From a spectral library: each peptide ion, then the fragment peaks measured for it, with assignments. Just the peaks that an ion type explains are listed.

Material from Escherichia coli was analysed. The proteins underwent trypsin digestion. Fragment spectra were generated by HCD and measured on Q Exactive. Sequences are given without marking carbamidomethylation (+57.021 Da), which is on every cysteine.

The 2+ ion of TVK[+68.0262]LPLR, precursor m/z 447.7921
- [112.087,4] (immonium R-NH3)
- [158.092,5] (y1-NH3)
- [173.129,100] (a2)
- [175.119,46] (y1)
- [201.123,24] (b2)
- [288.203,13] (y2)
- [347.734,3] (y5++)
- [368.229,16] (y3-NH3)
- [385.256,39] (y3)
- [397.242,8] (b3)
- [498.340,36] (y4)
- [694.461,88] (y5)
- [793.525,3] (y6)
Assignment confidence: almost certain, 99%

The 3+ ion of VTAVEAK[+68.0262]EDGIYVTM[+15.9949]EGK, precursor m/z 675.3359
- [102.055,8] (immonium E)
- [129.103,12] (y1-H2O)
- [136.076,71] (immonium Y)
- [143.118,11] (AV-CO internal)
- [147.113,11] (y1)
- [171.113,9] (AV internal)
- [173.129,100] (a2)
- [183.113,18] (b2-H2O)
- [201.124,37] (b2)
- [204.135,12] (y2)
- [235.144,21] (YV-CO internal)
- [254.150,27] (b3-H2O)
- [263.139,8] (YV internal)
- [268.165,12] (AK[+68.0262] internal)
- [272.161,12] (b3)
- [300.156,6] (AVE internal)
- [315.166,9] (y3-H2O)
- [326.171,7] (K[+68.0262]E internal)
- [333.177,8] (y3)
- [379.197,11] (EAK[+68.0262]-H2O internal)
- [397.208,12] (EAK[+68.0262] internal)
- [416.215,7] (y4-CH4SO)
- [480.213,9] (y4)
- [517.262,19] (y5-CH4SO)
- [571.307,8] (b6)
- [581.261,43] (y5)
- [616.332,15] (y6-CH4SO)
- [680.328,23] (y6)
- [779.394,26] (y7-CH4SO)
- [843.392,43] (y7)
Assignment confidence: almost certain, 99%

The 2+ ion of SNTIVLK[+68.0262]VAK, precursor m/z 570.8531
- [129.102,12] (y1-H2O)
- [130.086,9] (y1-NH3)
- [147.113,16] (y1)
- [174.087,4] (a2)
- [185.055,17] (b2-NH3)
- [185.165,3] (IV-CO internal)
- [187.144,18] (TI-CO internal)
- [197.128,11] (TI-H2O internal)
- [202.082,61] (b2)
- [213.160,3] (IV internal)
- [215.139,8] (TI internal)
- [216.098,4] (NT internal)
- [218.151,16] (y2)
- [268.201,4] (K[+68.0262]V-CO internal)
- [275.134,3] (a3)
- [285.119,46] (b3-H2O)
- [296.196,10] (K[+68.0262]V internal)
- [303.130,36] (b3)
- [310.213,15] (LK[+68.0262] internal)
- [314.205,2] (TIV internal)
- [317.218,24] (y3)
- [398.202,8] (b4-H2O)
- [409.281,51] (VLK[+68.0262] internal)
- [416.212,2] (b4)
- [497.275,2] (b5-H2O)
- [508.348,13] (VLK[+68.0262]V internal)
- [513.341,29] (y4)
- [518.332,3] (y9-H2O++)
- [522.364,7] (IVLK[+68.0262] internal)
- [626.423,49] (y5)
- [725.492,100] (y6)
- [838.575,32] (y7)
- [939.622,18] (y8)
Assignment confidence: almost certain, 99%